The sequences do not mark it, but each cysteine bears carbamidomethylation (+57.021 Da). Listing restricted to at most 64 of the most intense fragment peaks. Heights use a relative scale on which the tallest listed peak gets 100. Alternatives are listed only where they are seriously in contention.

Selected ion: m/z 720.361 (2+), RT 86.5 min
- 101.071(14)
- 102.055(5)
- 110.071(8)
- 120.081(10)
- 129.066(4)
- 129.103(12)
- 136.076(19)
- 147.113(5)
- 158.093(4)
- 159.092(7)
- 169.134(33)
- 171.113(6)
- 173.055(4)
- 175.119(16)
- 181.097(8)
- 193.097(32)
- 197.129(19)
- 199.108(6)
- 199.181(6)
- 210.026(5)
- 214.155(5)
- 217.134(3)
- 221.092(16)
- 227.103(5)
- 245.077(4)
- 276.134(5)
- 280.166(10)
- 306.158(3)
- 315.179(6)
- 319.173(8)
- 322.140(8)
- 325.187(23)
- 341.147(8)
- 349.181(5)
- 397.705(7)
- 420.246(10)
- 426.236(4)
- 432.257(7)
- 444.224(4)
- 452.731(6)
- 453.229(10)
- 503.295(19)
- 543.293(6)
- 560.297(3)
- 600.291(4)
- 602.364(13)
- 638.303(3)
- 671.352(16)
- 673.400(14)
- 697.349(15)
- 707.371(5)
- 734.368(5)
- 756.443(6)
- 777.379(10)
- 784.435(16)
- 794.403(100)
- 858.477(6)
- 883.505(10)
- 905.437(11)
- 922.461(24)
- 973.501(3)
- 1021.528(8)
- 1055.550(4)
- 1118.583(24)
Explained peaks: 101.071 = Imm-Q; 120.081 = Imm-F; 136.076 = Imm-Y; 158.093 = y1-NH3; 169.134 = internal-PV-CO; 171.113 = internal-TP-CO; 175.119 = y1; 181.097 = internal-TP-H2O; 193.097 = a2; 197.129 = internal-PV; 199.108 = internal-TP; 221.092 = b2; 306.158 = y2; 322.140 = b3; 325.187 = internal-PVQ; 397.705 = y6^2; 426.236 = internal-TPVQ; 453.229 = y3; 600.291 = y4; 697.349 = y5; 777.379 = y6-NH3; 794.403 = y6; 905.437 = y7-NH3; 922.461 = y7; 1021.528 = y8; 1118.583 = y9
Match: GYTPVQPPFFMR
ID confidence: secure
Mods: none | Theoretical neutral mass: 1438.7067 Da | Explained intensity: 62% | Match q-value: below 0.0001 | Protein match: serine--tRNA ligase (BN1205_000670, B6KHT7) | Position in protein: 201-212 | Observed mass: 1438.707 Da | Order not fixed by the main ion series: G1-Y2

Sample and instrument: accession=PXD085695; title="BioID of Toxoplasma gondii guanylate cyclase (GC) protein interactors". Sample from Toxoplasma gondii RH. Conditions of this sample: strain: RH; material: tachyzoites (purified from human foreskin fibroblasts); treatment: biotin 160 µM; time: 18 h; medium: D10 medium on human foreskin fibroblasts; extract: streptavidin pull-down of biotinylated proteins, on-bead trypsin digest. Proteins were subjected to digestion with trypsin. Spectrometer: Q Exactive.